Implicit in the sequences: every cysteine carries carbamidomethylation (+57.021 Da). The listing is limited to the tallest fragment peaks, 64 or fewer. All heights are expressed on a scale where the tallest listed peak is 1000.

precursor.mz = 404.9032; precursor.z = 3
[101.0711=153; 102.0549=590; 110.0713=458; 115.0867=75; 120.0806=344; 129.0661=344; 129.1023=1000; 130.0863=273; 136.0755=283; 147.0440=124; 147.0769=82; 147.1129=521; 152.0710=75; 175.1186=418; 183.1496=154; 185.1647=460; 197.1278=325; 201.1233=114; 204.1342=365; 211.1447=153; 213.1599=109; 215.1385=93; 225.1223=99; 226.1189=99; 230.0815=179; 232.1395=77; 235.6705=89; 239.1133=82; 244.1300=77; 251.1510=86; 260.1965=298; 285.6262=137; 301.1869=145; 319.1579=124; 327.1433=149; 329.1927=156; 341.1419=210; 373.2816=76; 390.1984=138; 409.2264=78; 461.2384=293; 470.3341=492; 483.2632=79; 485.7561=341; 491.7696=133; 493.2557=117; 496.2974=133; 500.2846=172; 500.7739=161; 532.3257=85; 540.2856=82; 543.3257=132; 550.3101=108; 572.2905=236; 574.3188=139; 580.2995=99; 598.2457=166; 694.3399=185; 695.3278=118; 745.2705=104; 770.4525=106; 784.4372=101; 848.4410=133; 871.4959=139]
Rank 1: LVETNLNKGPK (confidence 0.99)
PTMs: none
Calculated monoisotopic mass: 1211.6874 Da
Error: +0.3 ppm
Share of listed intensity explained: 31%
Backbone bonds with an ion: 7 of 10
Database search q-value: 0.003
Measured neutral mass: 1211.688 Da
Annotation: [(102.0549, "immonium E"), (129.1023, "y1-H2O"), (130.0863, "y1-NH3"), (147.1129, "y1"), (185.1647, "a2"), (213.1599, "b2"), (301.1869, "y3"), (491.7696, "y9-H2O++"), (500.7739, "y9++"), (543.3257, "y5"), (550.3101, "y10++"), (770.4525, "y7"), (871.4959, "y8")]

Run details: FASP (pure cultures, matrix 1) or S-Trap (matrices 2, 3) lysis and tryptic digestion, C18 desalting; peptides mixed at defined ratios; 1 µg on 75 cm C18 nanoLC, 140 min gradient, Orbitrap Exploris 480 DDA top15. Digestion of the proteins employed trypsin. Instrument used: Orbitrap Exploris 480. Fragmentation used: HCD.